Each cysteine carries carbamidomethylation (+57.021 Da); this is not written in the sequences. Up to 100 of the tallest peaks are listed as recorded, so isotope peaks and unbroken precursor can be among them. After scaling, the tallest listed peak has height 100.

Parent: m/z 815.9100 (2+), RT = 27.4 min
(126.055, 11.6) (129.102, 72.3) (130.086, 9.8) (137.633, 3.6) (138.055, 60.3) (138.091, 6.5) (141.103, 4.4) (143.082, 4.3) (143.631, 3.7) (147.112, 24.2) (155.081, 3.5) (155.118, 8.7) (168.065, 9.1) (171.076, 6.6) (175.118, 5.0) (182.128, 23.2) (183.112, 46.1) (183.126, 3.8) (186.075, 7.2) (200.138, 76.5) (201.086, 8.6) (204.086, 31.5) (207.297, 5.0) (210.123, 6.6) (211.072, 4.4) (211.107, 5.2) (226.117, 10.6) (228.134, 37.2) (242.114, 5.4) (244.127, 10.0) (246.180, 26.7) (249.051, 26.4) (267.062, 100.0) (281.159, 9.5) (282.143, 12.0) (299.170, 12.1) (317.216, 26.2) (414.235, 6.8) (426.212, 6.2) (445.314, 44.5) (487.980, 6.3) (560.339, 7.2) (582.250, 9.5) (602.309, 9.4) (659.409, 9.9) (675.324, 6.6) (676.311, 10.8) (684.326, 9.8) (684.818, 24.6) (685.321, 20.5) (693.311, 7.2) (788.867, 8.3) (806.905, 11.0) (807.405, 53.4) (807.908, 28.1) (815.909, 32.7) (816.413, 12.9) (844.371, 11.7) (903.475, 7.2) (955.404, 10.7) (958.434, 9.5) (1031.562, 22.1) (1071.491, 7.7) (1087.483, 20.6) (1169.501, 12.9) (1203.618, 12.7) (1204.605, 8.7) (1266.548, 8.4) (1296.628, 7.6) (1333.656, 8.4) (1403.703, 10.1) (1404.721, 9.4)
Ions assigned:
y1-18 129.102
y1-17 130.086
y1 147.112
a2 200.138
AE internal 201.086
b2-18 210.123
b2-17 211.107
b2 228.134
DK internal 244.127
y2 246.180
b3-18 281.159
b3-17 282.143
b3 299.170
y3 317.216
VDKA internal 414.235
y4 445.314
y5 560.339
b6-18 582.250
y11(2+) 602.309
y6 659.409
b13-18(2+) 684.326
b13-17(2+) 684.818
b13-17(2+) 13C 685.321
precursor-18(2+) 806.905
precursor-17(2+) 807.405
precursor-17(2+) 13C 807.908
y8 903.475
b9-17 955.404
y9 1031.562
b10 1071.491
b11-17 1169.501
y11 1203.618
y13 1403.703
Interpretation: QVAEGDKEDVDKAVK, 90%
Molecular formula: C68H115N19O27; Calculated monoisotopic mass: 1629.8210 Da; Mass error: -9.5 ppm; Bond coverage: 11 of 14; Taxon: Homo sapiens; Neutral mass: 1629.805 Da

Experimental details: The sample originates from Homo sapiens. Sample details: material: colon mucosa biopsy (sigmoid); clinical group: ulcerative colitis (non-inflamed tissue); method: nanoLC C18, Q Exactive Plus, positive DDA, label-free. Method used for fragmentation: HCD.